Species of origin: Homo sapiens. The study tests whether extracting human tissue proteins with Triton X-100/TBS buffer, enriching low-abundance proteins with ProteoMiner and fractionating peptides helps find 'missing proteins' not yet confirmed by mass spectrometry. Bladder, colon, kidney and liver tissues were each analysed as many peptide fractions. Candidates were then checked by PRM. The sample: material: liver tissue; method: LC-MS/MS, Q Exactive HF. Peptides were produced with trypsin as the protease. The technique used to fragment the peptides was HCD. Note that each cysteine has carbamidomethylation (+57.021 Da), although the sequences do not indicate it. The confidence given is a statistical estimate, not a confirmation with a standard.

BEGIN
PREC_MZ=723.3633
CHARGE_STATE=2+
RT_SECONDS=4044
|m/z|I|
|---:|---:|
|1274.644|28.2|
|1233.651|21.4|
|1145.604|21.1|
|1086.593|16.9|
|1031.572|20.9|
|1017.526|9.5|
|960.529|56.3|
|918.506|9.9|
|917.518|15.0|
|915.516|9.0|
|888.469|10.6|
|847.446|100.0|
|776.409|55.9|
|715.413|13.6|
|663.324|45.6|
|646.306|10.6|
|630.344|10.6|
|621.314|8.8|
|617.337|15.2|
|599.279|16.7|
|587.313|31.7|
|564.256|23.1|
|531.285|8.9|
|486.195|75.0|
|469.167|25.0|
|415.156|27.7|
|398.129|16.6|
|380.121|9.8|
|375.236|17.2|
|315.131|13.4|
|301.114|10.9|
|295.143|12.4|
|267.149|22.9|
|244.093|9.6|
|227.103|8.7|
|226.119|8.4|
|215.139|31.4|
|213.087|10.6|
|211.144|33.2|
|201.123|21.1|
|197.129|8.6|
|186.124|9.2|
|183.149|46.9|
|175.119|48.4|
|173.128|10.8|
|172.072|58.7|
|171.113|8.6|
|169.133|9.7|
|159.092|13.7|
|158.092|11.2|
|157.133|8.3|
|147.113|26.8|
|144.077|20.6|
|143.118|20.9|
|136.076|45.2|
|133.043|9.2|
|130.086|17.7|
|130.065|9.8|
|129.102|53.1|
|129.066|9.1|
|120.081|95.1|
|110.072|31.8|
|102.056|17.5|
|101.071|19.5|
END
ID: (+43.01)-QENALAIVNSGMR (99%)
Modifications: carbamylation on the N-terminus | Chemical formula: C58H100N20O21S | Precursor mass error: +1.9 ppm | Share of listed intensity explained: 47% | Protein match: Aldehyde oxidase (AOX1, Q06278) | Location: 434-446 | Species: Homo sapiens
Fragment matches:
mz,ion
101.07,imm(Q)
102.06,imm(E)
144.08,a1
158.09,y1-NH3
172.07,b1
175.12,y1
244.09,EN internal
301.11,b2
315.13,ENA internal
398.13,b3-NH3
415.16,b3
469.17,b4-NH3
486.20,b4
564.26,y5
599.28,b5
663.32,y6
776.41,y7
847.45,y8
960.53,y9
1031.57,y10
1145.60,y11
1274.64,y12